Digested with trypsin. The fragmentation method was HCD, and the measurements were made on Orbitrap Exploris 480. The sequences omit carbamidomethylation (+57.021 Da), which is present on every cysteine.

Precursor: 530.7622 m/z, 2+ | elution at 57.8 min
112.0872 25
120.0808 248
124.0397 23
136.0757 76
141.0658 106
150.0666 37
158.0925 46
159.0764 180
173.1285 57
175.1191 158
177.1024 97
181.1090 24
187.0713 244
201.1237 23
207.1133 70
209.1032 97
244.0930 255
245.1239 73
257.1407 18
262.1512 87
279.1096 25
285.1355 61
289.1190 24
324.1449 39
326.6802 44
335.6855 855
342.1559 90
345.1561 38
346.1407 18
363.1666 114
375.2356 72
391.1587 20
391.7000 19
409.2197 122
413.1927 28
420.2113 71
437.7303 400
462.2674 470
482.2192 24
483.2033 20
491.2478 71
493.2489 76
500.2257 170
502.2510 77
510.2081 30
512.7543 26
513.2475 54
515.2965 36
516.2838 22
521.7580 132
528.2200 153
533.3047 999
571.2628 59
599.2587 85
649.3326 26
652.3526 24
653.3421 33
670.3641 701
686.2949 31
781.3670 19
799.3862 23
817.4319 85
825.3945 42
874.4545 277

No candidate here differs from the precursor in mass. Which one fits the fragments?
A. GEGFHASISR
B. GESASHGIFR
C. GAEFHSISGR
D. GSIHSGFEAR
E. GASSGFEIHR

A, that is, GEGFHASISR. How many b and y ions does each candidate match? 18 for A, 5 for B, 2 for C, 2 for D and 2 for E.

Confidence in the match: high, 99%
Peaks accounted for: y1 = 175.1191, y2 = 262.1512, y3 = 375.2356, y4 = 462.2674, y5 = 533.3047, y6 = 670.3641, y6^2 = 335.6855, y7 = 817.4319, y7^2 = 409.2197, y8 = 874.4545, y8^2 = 437.7303, y9^2 = 502.2510, b2 = 187.0713, b3 = 244.0930, b4 = 391.1587, b5 = 528.2200, b6 = 599.2587, b7 = 686.2949, y1-NH3 = 158.0925, y2-NH3 = 245.1239, y5-H2O = 515.2965, y6-H2O = 652.3526, y6-NH3 = 653.3421, y6-H2O^2 = 326.6802, y9-H2O^2 = 493.2489, b5-H2O = 510.2081, b8-H2O = 781.3670, a2 = 159.0764, a4 = 363.1666, a5 = 500.2257, a6 = 571.2628, prec-H2O^2 = 521.7580, internal-SI-CO = 173.1285, internal-HA-CO = 181.1090, internal-SI = 201.1237, internal-HA = 209.1032, internal-FH-CO = 257.1407, internal-FH = 285.1355, internal-GFH = 342.1559, internal-GFHA = 413.1927, imm(R-NH3) = 112.0872, imm(F) = 120.0808